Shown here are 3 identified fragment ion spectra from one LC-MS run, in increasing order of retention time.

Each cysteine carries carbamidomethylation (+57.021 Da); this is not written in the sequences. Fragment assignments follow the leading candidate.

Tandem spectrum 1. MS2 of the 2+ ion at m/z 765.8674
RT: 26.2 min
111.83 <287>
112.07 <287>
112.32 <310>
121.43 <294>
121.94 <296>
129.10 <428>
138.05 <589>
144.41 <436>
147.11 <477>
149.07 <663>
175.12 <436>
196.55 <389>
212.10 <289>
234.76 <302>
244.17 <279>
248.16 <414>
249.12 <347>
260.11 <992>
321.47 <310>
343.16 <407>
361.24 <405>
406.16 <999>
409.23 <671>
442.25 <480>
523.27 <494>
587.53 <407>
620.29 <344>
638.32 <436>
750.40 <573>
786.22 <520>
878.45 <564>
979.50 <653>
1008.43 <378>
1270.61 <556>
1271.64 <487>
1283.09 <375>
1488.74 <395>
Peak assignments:
175.12: y1
409.23: y3
523.27: y4
750.40: y6
878.45: y7
979.50: y8
1270.61: y10
260.11: b2
620.29: y5-NH3
Leading candidate: MQYQTQLNNPHR via the M+1 peak
Confidence: near certain
Could also be: none
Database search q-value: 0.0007

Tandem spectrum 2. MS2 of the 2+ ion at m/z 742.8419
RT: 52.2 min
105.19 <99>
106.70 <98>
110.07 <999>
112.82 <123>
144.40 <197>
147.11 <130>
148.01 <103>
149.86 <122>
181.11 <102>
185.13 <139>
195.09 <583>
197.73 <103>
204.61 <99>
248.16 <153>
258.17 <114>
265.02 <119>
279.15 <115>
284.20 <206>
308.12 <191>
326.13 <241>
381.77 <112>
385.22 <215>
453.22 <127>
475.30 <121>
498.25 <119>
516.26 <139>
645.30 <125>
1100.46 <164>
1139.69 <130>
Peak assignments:
147.11: y1
248.16: y2
385.22: y3
516.26: y4
645.30: y5
195.09: b2
326.13: b3
1100.46: b10
498.25: y4-H2O
308.12: b3-H2O
185.13: internal AL
110.07: immonium H
Leading candidate: HGMWGSALEMHTK
Confidence: near certain
Could also be: none
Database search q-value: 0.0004

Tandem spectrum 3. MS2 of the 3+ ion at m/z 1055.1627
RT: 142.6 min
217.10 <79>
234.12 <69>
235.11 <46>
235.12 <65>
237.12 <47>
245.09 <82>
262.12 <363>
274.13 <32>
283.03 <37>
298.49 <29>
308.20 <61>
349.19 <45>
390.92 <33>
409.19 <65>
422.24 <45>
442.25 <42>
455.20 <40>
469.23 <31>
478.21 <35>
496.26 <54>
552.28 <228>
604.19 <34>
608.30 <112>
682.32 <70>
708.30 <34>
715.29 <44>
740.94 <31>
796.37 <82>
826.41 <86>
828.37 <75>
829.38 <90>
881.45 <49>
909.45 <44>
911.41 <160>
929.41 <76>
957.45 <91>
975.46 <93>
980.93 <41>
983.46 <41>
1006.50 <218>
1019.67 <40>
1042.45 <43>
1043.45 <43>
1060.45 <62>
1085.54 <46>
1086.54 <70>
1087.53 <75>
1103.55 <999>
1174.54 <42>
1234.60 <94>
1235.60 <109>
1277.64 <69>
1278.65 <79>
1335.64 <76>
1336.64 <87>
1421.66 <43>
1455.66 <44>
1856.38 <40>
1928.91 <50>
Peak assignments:
349.19: y3
496.26: y4
682.32: y6
796.37: y7
909.45: y8
1006.50: y9
1103.55: y10
552.28: y10++
1234.60: y11
1335.64: y12
262.12: b2
409.19: b3
1455.66: b12
1085.54: y10-H2O
1086.54: y10-NH3
245.09: b2-NH3
478.21: b4-H2O
708.30: b6-NH3
983.46: b8-H2O
234.12: a2
217.10: internal FS-H2O
235.11: internal FS
235.12: internal PH
308.20: internal PPI
422.24: internal PPIN
455.20: internal PHGY
608.30: internal PPINGE
715.29: internal PHGYME
1087.53: y10-NH3 isotope
1235.60: y11 isotope
1336.64: y12 isotope
Leading candidate: FNFSQTYIPHGYMELTMPPINGEFAMK
Confidence: near certain
Could also be: none
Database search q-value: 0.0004

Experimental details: Organism(s): Sparus aurata. Sample conditions: material: liver; trial: hypoxia; time: 48 h. enzyme=trypsin. Data acquired on Q Exactive.